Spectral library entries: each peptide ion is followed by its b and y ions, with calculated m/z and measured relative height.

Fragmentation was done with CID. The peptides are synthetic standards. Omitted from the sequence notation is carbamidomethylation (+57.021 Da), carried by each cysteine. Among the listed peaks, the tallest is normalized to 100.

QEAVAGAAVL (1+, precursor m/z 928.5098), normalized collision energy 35
258.108 1 b2
302.207 1 y3
329.146 2 b3
373.245 1 y4
428.214 3 b4
430.266 1 y5
499.251 8 b5
501.303 5 y6
556.273 2 b6
600.372 2 y7
627.310 13 b7
671.409 2 y8
698.347 43 b8
797.415 100 b9
800.451 1 y9

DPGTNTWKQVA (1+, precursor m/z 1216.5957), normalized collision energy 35
371.156 1 b4
445.277 1 y4
485.199 1 b5
586.247 1 b6
631.356 1 y5
732.404 1 y6
772.326 10 b7
846.447 1 y7
900.421 5 b8
947.495 1 y8
1004.516 12 y9
1028.480 7 b9
1101.569 100 y10
1127.548 28 b10

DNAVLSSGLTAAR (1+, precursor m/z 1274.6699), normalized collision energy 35
400.183 1 b4
418.241 1 y4
513.267 1 b5
531.325 1 y5
588.346 1 y6
600.299 1 b6
675.378 2 y7
687.331 1 b7
744.352 1 b8
762.410 1 y8
857.436 1 b9
875.495 1 y9
958.484 1 b10
974.563 1 y10
1029.521 1 b11
1045.600 3 y11
1100.558 1 b12
1159.643 100 y12

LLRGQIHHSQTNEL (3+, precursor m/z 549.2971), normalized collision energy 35
227.175 1 b2
261.145 1 y2
341.224 1 b6²⁺
375.187 1 y3
383.277 1 b3
409.753 1 b7²⁺
476.235 3 y4
478.283 4 b8²⁺
483.225 1 y8²⁺
539.767 12 y9²⁺
568.357 1 b5
585.828 13 b10²⁺
603.797 1 y10²⁺
604.294 1 y5
632.307 1 y11²⁺
636.352 12 b11²⁺
681.441 1 b6
691.326 1 y6
693.373 36 b12²⁺
757.895 100 b13²⁺
766.900 5 y13²⁺
818.500 1 b7
828.385 1 y7
955.558 1 b8
965.444 1 y8
1042.590 1 b9

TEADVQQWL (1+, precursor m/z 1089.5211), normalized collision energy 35
318.181 1 y2
417.162 3 b4
446.240 4 y3
516.230 7 b5
574.298 12 y4
644.289 10 b6
673.367 3 y5
772.347 41 b7
788.394 2 y6
859.431 10 y7
958.427 100 b8
988.473 1 y8

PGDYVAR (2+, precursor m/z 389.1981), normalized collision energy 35
155.081 18 b2
175.119 10 y1
246.156 15 y2
270.108 36 b3
312.161 3 y5²⁺
340.672 3 y6²⁺
345.224 29 y3
433.172 11 b4
508.288 39 y4
532.240 7 b5
603.277 4 b6
623.315 60 y5
680.336 100 y6

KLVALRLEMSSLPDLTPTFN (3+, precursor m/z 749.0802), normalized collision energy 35
242.186 1 b2
263.192 1 b5²⁺
280.129 3 y2
341.242 1 b6²⁺
341.255 1 b3
381.177 1 y3
412.292 1 b4
462.305 2 b8²⁺
478.230 23 y4
525.376 1 b5
527.826 2 b9²⁺
571.342 1 b10²⁺
579.277 9 y5
614.858 5 b11²⁺
671.400 15 b12²⁺
681.477 6 b6
692.361 5 y6
777.440 3 b14²⁺
794.561 5 b7
807.388 2 y7
833.982 30 b15²⁺
860.932 1 y15²⁺
884.505 100 b16²⁺
904.441 9 y8
917.474 13 y16²⁺
923.604 16 b8
933.032 2 b17²⁺
952.993 4 y17²⁺
1002.527 7 y18²⁺
1017.525 3 y9
1054.644 1 b9
1057.090 30 b19²⁺
1104.557 1 y10
1141.676 1 b10
1191.589 1 y11
1228.708 1 b11
1322.630 1 y12
1341.792 1 b12
1438.845 1 b13
1768.004 1 b16

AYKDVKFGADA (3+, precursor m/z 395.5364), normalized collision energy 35
182.105 1 b3²⁺
205.082 5 y2
235.108 2 b2
239.618 1 b4²⁺
276.119 1 y3
289.153 1 b5²⁺
304.656 1 y6²⁺
333.140 1 y4
353.200 8 b6²⁺
354.190 2 y7²⁺
363.203 1 b3
426.734 1 b7²⁺
455.245 2 b8²⁺
475.751 4 y9²⁺
478.230 3 b4
480.209 4 y5
490.764 13 b9²⁺
548.277 100 b10²⁺
557.282 2 y10²⁺
577.298 4 b5
608.304 1 y6
705.393 1 b6
707.372 1 y7
822.399 1 y8
852.461 1 b7

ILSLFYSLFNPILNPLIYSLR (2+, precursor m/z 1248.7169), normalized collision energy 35
375.235 3 y3
427.292 1 b4
538.298 25 y4
574.360 2 b5
601.369 1 y10²⁺
649.895 3 y11²⁺
651.382 6 y5
737.423 4 b6
764.466 1 y6
780.451 1 y13²⁺
824.455 4 b7
861.519 63 y7
880.509 1 y15²⁺
937.539 5 b8
975.562 65 y8
1035.575 3 y17²⁺
1084.608 10 b9
1088.646 19 y9
1092.117 2 y18²⁺
1135.633 4 y19²⁺
1192.175 2 y20²⁺
1198.651 23 b10
1201.730 4 y10
1295.703 2 b11
1298.783 100 y11
1408.787 6 b12
1412.826 49 y12
1521.872 13 b13
1559.894 29 y13
1635.915 17 b14
1672.979 6 y14
1732.967 1 b15
1760.010 9 y15
1846.051 2 b16
1923.074 2 y16
1959.135 9 b17

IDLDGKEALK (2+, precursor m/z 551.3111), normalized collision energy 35
229.118 14 b2
260.197 2 y2
321.676 1 b6²⁺
323.200 7 y6²⁺
331.234 6 y3
342.202 3 b3
380.714 4 y7²⁺
386.198 1 b7²⁺
421.716 1 b8²⁺
437.256 100 y8²⁺
457.229 7 b4
460.277 6 y4
478.258 1 b9²⁺
494.769 55 y9²⁺
514.251 1 b5
588.372 2 y5
642.346 2 b6
645.393 31 y6
760.420 36 y7
771.388 6 b7
842.425 6 b8
873.504 30 y8
955.509 14 b9
988.531 10 y9

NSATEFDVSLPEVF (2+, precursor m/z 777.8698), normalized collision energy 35
265.155 3 y2
273.119 1 b3
374.167 1 b4
394.197 1 y3
491.250 100 y4
503.210 4 b5
604.334 20 y5
650.278 12 b6
691.366 61 y6
765.305 9 b7
790.435 4 y7
864.373 61 b8
905.461 16 y8
951.405 21 b9
1052.530 20 y9
1064.490 98 b10
1161.542 1 b11
1181.573 1 y10
1282.620 3 y11
1290.585 9 b12
1389.653 5 b13
1440.689 1 y13

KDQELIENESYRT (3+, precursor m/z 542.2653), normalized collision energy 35
220.119 1 y3²⁺
244.129 10 b2
251.119 1 b4²⁺
263.635 2 y4²⁺
276.167 16 y2
307.661 5 b5²⁺
328.156 3 y5²⁺
364.203 31 b6²⁺
372.188 4 b3
385.177 27 y6²⁺
428.724 23 b7²⁺
439.230 47 y3
449.699 27 y7²⁺
485.746 28 b8²⁺
501.230 13 b4
506.241 15 y8²⁺
526.262 96 y4
550.267 30 b9²⁺
562.783 4 y9²⁺
593.783 20 b10²⁺
614.314 78 b5
627.304 2 y10²⁺
655.305 22 y5
675.315 8 b11²⁺
691.333 2 y11²⁺
727.398 85 b6
753.365 100 b12²⁺
769.348 30 y6
856.441 31 b7
898.390 15 y7
970.484 5 b8
1011.474 1 y8
1099.527 1 b9
1186.559 1 b10

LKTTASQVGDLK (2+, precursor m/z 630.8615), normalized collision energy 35
242.186 33 b2
260.197 28 y2
301.679 1 b6²⁺
330.190 1 y6²⁺
343.234 8 b3
373.706 1 y7²⁺
375.224 2 y3
409.224 2 y8²⁺
415.243 1 b8²⁺
432.245 10 y4
443.753 1 b9²⁺
444.282 4 b4
501.267 1 b10²⁺
510.272 3 y10²⁺
515.319 12 b5
531.314 6 y5
557.809 2 b11²⁺
574.320 12 y11²⁺
602.351 4 b6
659.372 6 y6
730.409 5 b7
746.404 26 y7
817.441 16 y8
829.478 7 b8
886.499 5 b9
918.489 29 y9
1001.526 72 b10
1019.537 100 y10
1114.610 11 b11